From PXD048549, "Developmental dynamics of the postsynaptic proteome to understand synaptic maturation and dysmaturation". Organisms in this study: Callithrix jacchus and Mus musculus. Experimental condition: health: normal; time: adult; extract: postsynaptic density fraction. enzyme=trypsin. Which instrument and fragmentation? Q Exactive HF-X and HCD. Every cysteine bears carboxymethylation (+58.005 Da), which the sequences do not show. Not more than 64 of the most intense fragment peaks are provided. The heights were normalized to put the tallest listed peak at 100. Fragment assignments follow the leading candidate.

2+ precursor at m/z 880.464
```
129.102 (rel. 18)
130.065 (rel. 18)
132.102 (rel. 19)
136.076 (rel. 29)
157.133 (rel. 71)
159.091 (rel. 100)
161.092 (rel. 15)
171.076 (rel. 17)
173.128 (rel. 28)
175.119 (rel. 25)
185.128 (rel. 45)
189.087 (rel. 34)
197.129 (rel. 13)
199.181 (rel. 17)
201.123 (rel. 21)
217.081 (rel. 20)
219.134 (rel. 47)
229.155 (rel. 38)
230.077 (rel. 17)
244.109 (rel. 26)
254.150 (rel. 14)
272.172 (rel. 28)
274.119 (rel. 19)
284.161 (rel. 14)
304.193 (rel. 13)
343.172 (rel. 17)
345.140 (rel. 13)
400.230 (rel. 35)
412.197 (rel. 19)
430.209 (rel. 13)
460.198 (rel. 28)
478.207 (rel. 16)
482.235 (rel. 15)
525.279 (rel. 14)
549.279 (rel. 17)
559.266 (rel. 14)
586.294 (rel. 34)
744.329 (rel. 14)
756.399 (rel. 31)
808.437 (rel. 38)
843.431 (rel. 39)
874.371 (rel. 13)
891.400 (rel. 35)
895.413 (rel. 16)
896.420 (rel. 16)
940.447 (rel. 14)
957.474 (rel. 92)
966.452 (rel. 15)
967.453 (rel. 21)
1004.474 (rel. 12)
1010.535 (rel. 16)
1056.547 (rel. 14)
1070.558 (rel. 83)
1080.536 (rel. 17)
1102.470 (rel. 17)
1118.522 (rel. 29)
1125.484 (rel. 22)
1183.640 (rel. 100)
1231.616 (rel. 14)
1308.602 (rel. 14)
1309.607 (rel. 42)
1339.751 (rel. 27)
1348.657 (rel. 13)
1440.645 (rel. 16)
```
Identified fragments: 175.12 y1; 272.17 y2; 400.23 y4; 586.29 y6; 756.40 y8; 843.43 y9; 957.47 y10; 1070.56 y11; 1183.64 y12; 478.21 b4; 940.45 y10-NH3; 460.20 b4-H2O; 559.27 b5-H2O; 430.21 int(SWGV); 159.09 imm W
Shortlist:
  FSWGVLLNSGIGEGAPR (0.99)
Mods: none; Theoretical neutral mass: 1758.9053 Da; Peptide ends: one end was not made by the enzyme